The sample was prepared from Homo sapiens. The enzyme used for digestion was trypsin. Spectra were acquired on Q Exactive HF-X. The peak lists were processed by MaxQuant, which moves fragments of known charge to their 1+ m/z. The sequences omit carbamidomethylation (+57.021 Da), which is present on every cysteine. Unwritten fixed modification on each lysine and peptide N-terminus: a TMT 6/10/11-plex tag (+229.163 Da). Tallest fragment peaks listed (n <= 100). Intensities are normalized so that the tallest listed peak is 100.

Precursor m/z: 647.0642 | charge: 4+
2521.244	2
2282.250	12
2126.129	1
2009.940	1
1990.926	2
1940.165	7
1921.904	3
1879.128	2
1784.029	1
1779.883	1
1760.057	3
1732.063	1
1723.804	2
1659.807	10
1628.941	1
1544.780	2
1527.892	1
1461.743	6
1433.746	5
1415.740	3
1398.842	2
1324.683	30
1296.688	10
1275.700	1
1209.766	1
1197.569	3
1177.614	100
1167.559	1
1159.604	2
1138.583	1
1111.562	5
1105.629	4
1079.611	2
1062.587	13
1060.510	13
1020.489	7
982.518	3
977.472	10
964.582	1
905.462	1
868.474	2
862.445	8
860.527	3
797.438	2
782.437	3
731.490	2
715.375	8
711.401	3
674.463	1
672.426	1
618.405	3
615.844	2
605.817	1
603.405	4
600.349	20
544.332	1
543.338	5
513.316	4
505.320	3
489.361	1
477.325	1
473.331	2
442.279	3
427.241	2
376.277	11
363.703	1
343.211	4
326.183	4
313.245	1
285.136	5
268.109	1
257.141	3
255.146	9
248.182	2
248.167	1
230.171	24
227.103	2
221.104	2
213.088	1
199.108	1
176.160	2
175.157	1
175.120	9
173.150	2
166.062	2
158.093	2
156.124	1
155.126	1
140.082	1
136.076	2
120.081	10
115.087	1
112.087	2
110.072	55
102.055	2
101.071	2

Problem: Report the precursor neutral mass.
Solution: 2584.228 Da, which is the difference m/z − 1.00728 multiplied by 4.

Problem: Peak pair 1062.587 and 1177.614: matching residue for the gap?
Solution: With a residue mass of 115.027, aspartate (D) matches the gap of 115.027.

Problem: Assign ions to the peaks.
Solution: immonium E = 102.055, immonium H = 110.072, immonium R-NH3 = 112.087, immonium F = 120.081, y1-NH3 = 158.093, y1 = 175.120, tag ion = 230.171, y2-NH3 = 255.146, int(FH-CO) = 257.141, int(FH) = 285.136, y3-NH3 = 326.183, y3 = 343.211, y4 = 442.279, y5 = 513.316, int(KGE) = 544.332, y6 = 600.349, b2 = 674.463, y7 = 715.375, b3 = 731.490, b4 = 860.527, y8 = 862.445, y9 = 977.472, y10-CH4SO = 1060.510, b6 = 1062.587, b7-H2O = 1159.604, b7 = 1177.614, y11-CH4SO = 1197.569, a8 = 1296.688, b8 = 1324.683, a9 = 1433.746, b9 = 1461.743, b10-CH4SO = 1544.780, b11-CH4SO = 1659.807, b11 = 1723.804, b13-CH4SO = 1921.904

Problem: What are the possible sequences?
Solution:
1) SKGESDDFHM[Oxidation]DFDSAVAPR (secure, 99%)

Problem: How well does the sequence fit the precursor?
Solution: Computed m/z 647.0640, giving +0.3 ppm error.

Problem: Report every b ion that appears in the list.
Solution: b2, b3, b4, b6, b7, b8, b9 and b11.